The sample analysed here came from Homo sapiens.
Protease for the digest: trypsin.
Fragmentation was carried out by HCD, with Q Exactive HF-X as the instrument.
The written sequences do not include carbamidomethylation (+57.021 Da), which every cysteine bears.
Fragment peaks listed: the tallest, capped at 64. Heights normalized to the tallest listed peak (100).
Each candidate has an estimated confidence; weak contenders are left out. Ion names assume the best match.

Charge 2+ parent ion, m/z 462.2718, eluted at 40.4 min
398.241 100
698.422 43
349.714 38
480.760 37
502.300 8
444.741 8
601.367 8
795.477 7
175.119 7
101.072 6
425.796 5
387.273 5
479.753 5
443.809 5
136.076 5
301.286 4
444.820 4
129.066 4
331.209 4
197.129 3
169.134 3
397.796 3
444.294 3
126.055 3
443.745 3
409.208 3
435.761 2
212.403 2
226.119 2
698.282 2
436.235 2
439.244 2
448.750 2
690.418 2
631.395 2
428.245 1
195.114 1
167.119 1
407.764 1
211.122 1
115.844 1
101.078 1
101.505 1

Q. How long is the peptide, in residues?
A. The peptide is 9 residues long.

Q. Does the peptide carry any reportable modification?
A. None.

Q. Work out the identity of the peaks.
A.
mz,ion
175.12,y1
387.27,y3
502.30,y4
601.37,y5
698.42,y6
349.71,y6(2+)
795.48,y7
398.24,y7(2+)
129.07,b2
226.12,b3
101.07,a2
167.12,internal PP-CO
169.13,internal PV-CO
195.11,internal PP
197.13,internal PV
409.21,internal PPVD

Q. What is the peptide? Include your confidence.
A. GAPPVDVLR - almost certain

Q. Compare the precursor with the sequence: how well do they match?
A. The calculated m/z is 462.2691, so the error is +5.9 ppm.

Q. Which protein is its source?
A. Collagen alpha-2(XI) chain (COL11A2, P13942), residues 28 to 36.

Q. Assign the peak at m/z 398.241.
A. The ion y7(2+) accounts for m/z 398.241: the last 7 residues (PPVDVLR), charge 2+.

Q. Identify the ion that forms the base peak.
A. Ion y7(2+) is the peak at m/z 398.241: the last 7 residues (PPVDVLR), charge 2+.